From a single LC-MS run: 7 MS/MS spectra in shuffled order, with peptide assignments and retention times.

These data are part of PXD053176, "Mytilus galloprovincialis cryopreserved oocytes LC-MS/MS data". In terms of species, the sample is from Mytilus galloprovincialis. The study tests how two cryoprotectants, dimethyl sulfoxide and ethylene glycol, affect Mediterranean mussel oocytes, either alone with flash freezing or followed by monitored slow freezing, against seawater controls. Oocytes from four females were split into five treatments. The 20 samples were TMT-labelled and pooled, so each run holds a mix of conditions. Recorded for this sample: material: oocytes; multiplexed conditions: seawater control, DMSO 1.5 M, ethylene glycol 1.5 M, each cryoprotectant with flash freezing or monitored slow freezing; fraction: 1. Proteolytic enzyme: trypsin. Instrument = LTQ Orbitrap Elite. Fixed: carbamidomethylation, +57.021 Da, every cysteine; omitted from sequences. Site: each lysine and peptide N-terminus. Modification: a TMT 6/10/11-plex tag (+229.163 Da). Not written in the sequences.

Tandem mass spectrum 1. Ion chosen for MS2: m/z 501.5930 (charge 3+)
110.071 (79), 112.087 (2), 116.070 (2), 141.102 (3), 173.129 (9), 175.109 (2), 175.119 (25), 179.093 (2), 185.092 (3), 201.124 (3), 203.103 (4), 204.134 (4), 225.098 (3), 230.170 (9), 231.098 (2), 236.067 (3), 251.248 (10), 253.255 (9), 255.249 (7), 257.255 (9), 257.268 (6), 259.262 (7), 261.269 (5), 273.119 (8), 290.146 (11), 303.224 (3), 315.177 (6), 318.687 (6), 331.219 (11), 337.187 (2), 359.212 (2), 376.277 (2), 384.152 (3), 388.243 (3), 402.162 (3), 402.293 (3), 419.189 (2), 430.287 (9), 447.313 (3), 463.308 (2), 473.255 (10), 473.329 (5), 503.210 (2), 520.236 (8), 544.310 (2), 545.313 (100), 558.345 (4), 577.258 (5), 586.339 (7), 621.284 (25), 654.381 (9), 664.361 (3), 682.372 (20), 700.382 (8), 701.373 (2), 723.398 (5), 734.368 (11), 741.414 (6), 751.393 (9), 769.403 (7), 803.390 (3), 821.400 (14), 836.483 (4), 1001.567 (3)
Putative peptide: TVDHSITTEDR - 99%
Marked peaks: [(175.119, "y1"), (290.146, "y2"), (419.189, "y3"), (520.236, "y4"), (621.284, "y5"), (734.368, "y6"), (821.400, "y7"), (331.219, "b1"), (430.287, "b2"), (545.313, "b3"), (682.372, "b4"), (769.403, "b5"), (273.119, "y2-NH3"), (402.162, "y3-NH3"), (503.210, "y4-NH3"), (803.390, "y7-H2O"), (664.361, "b4-H2O"), (751.393, "b5-H2O"), (303.224, "a1"), (402.293, "a2"), (654.381, "a4"), (741.414, "a5"), (173.129, "SI-CO internal"), (175.109, "TT-CO internal"), (185.092, "TT-H2O internal"), (201.124, "SI internal"), (203.103, "TT internal"), (225.098, "HS internal"), (231.098, "TE internal"), (110.071, "immonium H"), (112.087, "immonium R-NH3"), (230.170, "whole tag")]
Eluted at 58.8 min

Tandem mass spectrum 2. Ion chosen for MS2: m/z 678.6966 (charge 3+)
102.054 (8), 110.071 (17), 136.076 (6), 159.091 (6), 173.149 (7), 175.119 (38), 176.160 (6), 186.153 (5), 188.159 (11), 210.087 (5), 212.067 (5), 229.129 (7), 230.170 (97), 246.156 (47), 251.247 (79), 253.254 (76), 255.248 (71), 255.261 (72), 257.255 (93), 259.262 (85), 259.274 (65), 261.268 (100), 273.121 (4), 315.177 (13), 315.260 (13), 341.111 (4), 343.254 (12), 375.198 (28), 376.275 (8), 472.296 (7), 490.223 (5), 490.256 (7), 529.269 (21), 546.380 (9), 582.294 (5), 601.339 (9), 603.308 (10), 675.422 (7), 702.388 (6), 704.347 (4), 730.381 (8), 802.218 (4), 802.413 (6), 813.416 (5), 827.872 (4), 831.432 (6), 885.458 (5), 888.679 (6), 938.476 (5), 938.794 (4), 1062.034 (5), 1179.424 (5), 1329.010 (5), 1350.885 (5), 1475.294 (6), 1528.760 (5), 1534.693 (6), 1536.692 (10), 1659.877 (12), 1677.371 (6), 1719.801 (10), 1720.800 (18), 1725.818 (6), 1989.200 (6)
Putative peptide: IEEETKNELDEAR - 99%
Marked peaks: [(175.119, "y1"), (246.156, "y2"), (375.198, "y3"), (490.223, "y4"), (603.308, "y5"), (343.254, "b1"), (472.296, "b2"), (601.339, "b3"), (730.381, "b4"), (831.432, "b5"), (1659.877, "b10"), (229.129, "y2-NH3"), (813.416, "b5-H2O"), (315.260, "a1"), (702.388, "a4"), (102.054, "immonium E"), (230.170, "whole tag")]
Eluted at 97.9 min

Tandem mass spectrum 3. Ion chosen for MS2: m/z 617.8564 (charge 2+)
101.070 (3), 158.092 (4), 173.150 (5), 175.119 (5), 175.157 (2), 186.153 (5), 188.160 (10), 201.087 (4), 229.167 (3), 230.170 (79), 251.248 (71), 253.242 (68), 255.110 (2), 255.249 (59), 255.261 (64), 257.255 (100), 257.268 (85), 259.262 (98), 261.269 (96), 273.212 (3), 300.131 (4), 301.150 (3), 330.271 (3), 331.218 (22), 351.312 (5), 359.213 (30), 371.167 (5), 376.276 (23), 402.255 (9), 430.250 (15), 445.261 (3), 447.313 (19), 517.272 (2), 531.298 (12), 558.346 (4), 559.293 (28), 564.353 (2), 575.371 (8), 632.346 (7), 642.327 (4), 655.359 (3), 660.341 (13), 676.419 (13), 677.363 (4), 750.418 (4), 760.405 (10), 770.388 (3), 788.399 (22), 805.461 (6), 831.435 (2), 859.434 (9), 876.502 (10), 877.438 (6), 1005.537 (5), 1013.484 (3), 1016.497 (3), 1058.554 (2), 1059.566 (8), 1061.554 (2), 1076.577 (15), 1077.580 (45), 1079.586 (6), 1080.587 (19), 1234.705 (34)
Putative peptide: EAETQAK - 98%
Marked peaks: [(376.276, "y1"), (447.313, "y2"), (575.371, "y3"), (676.419, "y4"), (805.461, "y5"), (876.502, "y6"), (359.213, "b1"), (430.250, "b2"), (559.293, "b3"), (660.341, "b4"), (788.399, "b5"), (859.434, "b6"), (558.346, "y3-NH3"), (642.327, "b4-H2O"), (770.388, "b5-H2O"), (331.218, "a1"), (402.255, "a2"), (531.298, "a3"), (632.346, "a4"), (760.405, "a5"), (1234.705, "parent"), (301.150, "TQA internal"), (101.070, "immonium Q"), (230.170, "whole tag")]
Eluted at 54.2 min

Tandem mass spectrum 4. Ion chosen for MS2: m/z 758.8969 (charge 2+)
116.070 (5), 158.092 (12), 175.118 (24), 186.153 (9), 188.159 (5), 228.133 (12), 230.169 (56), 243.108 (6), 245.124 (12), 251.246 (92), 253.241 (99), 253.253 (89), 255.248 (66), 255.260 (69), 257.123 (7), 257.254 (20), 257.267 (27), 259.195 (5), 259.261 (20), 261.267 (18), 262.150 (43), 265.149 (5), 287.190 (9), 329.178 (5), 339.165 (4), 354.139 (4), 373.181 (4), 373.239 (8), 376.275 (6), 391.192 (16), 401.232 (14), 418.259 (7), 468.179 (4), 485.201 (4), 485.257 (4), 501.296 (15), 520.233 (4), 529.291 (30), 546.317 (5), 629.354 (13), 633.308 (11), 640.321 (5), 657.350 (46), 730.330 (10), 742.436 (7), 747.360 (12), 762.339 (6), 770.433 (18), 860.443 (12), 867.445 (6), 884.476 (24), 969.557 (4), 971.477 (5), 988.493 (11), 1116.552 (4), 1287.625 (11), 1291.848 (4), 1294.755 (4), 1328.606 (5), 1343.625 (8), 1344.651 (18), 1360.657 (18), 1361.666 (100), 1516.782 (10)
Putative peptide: GNQQLNLEESR - 99%
Marked peaks: [(175.118, "y1"), (262.150, "y2"), (391.192, "y3"), (520.233, "y4"), (747.360, "y6"), (860.443, "y7"), (988.493, "y8"), (1116.552, "y9"), (287.190, "b1"), (401.232, "b2"), (529.291, "b3"), (657.350, "b4"), (770.433, "b5"), (884.476, "b6"), (158.092, "y1-NH3"), (245.124, "y2-NH3"), (373.181, "y3-H2O"), (730.330, "y6-NH3"), (971.477, "y8-NH3"), (640.321, "b4-NH3"), (867.445, "b6-NH3"), (259.195, "a1"), (373.239, "a2"), (501.296, "a3"), (629.354, "a4"), (742.436, "a5"), (1516.782, "parent"), (230.169, "whole tag")]
Eluted at 77.1 min

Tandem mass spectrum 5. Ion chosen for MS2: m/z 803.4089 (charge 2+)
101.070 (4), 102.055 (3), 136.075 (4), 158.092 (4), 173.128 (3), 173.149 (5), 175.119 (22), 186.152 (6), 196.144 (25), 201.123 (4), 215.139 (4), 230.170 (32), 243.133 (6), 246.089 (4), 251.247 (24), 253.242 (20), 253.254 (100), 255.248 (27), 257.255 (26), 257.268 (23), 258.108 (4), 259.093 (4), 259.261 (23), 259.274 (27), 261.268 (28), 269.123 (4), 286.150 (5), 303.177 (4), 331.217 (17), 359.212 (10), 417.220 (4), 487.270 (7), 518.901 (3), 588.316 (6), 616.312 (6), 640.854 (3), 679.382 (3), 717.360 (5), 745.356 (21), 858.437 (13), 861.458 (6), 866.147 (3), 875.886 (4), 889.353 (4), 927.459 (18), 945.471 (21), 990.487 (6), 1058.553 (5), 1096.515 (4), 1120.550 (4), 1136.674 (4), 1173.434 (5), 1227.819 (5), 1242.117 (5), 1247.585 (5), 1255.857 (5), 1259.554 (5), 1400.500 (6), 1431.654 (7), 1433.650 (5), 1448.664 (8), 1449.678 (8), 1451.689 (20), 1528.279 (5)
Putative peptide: EQEELSIMNQR - 99%
Marked peaks: [(175.119, "y1"), (303.177, "y2"), (417.220, "y3"), (861.458, "y7"), (359.212, "b1"), (487.270, "b2"), (616.312, "b3"), (745.356, "b4"), (858.437, "b5"), (945.471, "b6"), (1058.553, "b7"), (158.092, "y1-NH3"), (286.150, "y2-NH3"), (927.459, "b6-H2O"), (331.217, "a1"), (588.316, "a3"), (717.360, "a4"), (101.070, "immonium Q"), (102.055, "immonium E"), (230.170, "whole tag")]
Eluted at 101.7 min

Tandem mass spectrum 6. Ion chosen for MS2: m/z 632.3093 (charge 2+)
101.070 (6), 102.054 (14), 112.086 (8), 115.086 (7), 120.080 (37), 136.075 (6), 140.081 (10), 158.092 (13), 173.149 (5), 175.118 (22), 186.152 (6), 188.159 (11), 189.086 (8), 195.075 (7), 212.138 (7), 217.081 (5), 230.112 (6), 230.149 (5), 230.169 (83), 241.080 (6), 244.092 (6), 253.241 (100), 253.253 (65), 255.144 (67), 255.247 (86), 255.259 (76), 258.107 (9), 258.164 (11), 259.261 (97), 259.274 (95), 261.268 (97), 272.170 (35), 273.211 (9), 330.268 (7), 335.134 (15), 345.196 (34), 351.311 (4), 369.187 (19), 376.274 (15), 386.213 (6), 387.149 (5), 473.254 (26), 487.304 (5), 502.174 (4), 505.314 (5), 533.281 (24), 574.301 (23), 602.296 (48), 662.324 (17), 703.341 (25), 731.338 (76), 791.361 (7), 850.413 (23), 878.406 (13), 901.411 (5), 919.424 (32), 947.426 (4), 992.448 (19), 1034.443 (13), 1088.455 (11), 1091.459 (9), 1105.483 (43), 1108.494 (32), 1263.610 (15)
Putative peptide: DQEEFNPR - 99%
Marked peaks: [(175.118, "y1"), (272.170, "y2"), (386.213, "y3"), (533.281, "y4"), (662.324, "y5"), (791.361, "y6"), (919.424, "y7"), (345.196, "b1"), (473.254, "b2"), (602.296, "b3"), (731.338, "b4"), (878.406, "b5"), (992.448, "b6"), (158.092, "y1-NH3"), (255.144, "y2-NH3"), (369.187, "y3-NH3"), (901.411, "y7-H2O"), (574.301, "a3"), (703.341, "a4"), (850.413, "a5"), (1263.610, "parent"), (387.149, "QEE internal"), (101.070, "immonium Q"), (102.054, "immonium E"), (112.086, "immonium R-NH3"), (120.080, "immonium F"), (230.169, "whole tag")]
Eluted at 71.0 min

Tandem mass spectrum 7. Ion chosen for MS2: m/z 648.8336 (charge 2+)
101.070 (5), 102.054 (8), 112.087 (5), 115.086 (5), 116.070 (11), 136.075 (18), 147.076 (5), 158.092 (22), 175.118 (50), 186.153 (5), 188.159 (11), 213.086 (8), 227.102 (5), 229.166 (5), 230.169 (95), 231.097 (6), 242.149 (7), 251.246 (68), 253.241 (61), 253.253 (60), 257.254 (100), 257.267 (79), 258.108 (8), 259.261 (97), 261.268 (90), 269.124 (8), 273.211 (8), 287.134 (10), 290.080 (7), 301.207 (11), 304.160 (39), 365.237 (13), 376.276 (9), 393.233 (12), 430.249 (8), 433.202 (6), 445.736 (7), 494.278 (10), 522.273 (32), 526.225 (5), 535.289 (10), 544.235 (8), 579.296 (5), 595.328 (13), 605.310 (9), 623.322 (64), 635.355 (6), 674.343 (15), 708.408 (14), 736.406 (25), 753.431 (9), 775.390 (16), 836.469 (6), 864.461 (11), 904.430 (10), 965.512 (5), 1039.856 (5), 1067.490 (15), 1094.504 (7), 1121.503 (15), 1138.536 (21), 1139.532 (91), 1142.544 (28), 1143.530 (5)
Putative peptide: YETLQEER - 99%
Marked peaks: [(175.118, "y1"), (304.160, "y2"), (433.202, "y3"), (674.343, "y5"), (775.390, "y6"), (904.430, "y7"), (393.233, "b1"), (522.273, "b2"), (623.322, "b3"), (736.406, "b4"), (864.461, "b5"), (158.092, "y1-NH3"), (287.134, "y2-NH3"), (544.235, "y4-NH3"), (605.310, "b3-H2O"), (365.237, "a1"), (494.278, "a2"), (595.328, "a3"), (708.408, "a4"), (836.469, "a5"), (101.070, "immonium Q"), (102.054, "immonium E"), (112.087, "immonium R-NH3"), (136.075, "immonium Y"), (230.169, "whole tag")]
Eluted at 78.7 min